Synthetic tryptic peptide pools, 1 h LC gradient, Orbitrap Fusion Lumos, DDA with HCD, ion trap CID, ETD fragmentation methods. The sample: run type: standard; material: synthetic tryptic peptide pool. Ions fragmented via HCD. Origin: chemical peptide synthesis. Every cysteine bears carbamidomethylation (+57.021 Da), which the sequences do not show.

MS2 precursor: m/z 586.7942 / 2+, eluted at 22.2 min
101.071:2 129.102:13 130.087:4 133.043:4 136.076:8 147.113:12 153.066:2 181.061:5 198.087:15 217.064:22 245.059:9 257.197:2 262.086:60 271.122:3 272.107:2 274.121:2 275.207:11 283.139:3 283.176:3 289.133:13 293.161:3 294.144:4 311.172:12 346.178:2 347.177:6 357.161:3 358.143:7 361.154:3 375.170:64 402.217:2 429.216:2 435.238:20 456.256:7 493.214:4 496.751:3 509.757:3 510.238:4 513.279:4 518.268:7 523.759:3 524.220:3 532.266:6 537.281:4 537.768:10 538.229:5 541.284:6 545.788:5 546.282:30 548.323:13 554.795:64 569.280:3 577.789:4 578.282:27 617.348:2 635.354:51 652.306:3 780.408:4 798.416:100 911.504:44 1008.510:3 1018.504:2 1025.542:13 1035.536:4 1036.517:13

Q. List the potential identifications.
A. M[Oxidation]NLYSLCKK
Estimated confidence: almost certain, 99%

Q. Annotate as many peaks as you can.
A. 129.10 = y1-H2O; 130.09 = y1-NH3; 133.04 = C(cam) immonium; 136.08 = Y immonium; 147.11 = y1; 198.09 = b2-CH4SO; 245.06 = b2-NH3; 257.20 = y2-H2O; 262.09 = b2; 274.12 = internal LC; 275.21 = y2; 289.13 = internal CK; 311.17 = b3-CH4SO; 347.18 = a3; 357.16 = b3-H2O; 358.14 = b3-NH3; 361.15 = internal SLC; 375.17 = b3; 402.22 = internal LCK; 435.24 = y3; 456.26 = y7^2+; 510.24 = a4; 513.28 = y8^2+; 524.22 = internal YSLC; 538.23 = b4; 548.32 = y4; 554.80 = p-CH4SO^2+; 577.79 = p-H2O^2+; 578.28 = p-NH3^2+; 617.35 = y5-H2O; 635.35 = y5; 780.41 = y6-H2O; 798.42 = y6; 911.50 = y7; 1008.51 = y8-NH3; 1025.54 = y8

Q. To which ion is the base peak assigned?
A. m/z 798.416 is y6: the last 6 residues (YSLCKK), charge 1+.

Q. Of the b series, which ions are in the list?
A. b2, b3 and b4.

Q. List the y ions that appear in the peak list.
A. y1, y2, y3, y4, y5, y6, y7 and y8.